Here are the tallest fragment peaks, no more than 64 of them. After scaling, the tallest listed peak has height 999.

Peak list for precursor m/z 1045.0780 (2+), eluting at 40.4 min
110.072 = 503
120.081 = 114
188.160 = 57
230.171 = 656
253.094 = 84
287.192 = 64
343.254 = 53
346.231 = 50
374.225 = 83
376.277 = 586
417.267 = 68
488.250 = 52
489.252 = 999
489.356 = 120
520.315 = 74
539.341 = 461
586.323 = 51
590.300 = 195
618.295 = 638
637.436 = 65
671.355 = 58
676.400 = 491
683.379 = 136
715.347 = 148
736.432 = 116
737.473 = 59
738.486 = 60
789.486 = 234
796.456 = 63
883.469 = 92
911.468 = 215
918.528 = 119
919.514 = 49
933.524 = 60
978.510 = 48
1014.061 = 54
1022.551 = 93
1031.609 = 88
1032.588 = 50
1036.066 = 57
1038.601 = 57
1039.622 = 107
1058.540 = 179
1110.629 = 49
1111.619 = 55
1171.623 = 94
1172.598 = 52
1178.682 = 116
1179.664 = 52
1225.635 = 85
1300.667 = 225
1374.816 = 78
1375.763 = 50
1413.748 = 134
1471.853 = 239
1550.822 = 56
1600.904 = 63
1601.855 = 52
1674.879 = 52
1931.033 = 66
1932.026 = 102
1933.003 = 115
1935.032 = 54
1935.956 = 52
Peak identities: 376.28: y1 | 539.34: y2 | 676.40: y3 | 789.49: y4 | 918.53: y5 | 1031.61: y6 | 1178.68: y7 | 1471.85: y10 | 736.43: y10^2+ | 1600.90: y11 | 287.19: b1 | 374.23: b2 | 489.25: b3 | 618.30: b4 | 715.35: b5 | 911.47: b7 | 1058.54: b8 | 1171.62: b9 | 1300.67: b10 | 1413.75: b11 | 1550.82: b12 | 346.23: a2 | 590.30: a4 | 883.47: a7 | 1036.07: prec-H2O^2+ | 586.32: internal PVFLE | 683.38: internal PPVFLE | 110.07: imm. H | 120.08: imm. F | 230.17: tag ion
Possible sequences:
- (+229.16)-GSDEPPVFLEIHYK(+229.16) | 0.99
Modified residues: a TMT 6/10/11-plex tag on the N-terminus and a TMT 6/10/11-plex tag on K14; Monoisotopic mass: 2088.1297 Da; Error: +5.6 ppm; Cleavages seen: 12 of 13; Observed mass: 2088.141 Da; Stretches of unproven order: P6-V7

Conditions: Sample origin: Homo sapiens. Recorded for this sample: run type: fraction series; material: synovial tissue; mixed groups: rheumatoid arthritis pools and osteoarthritis pools; extract: high pH reversed-phase peptide fraction. The proteins had been digested by trypsin. Mass spectrometer: Q Exactive. Fragmentation method: HCD.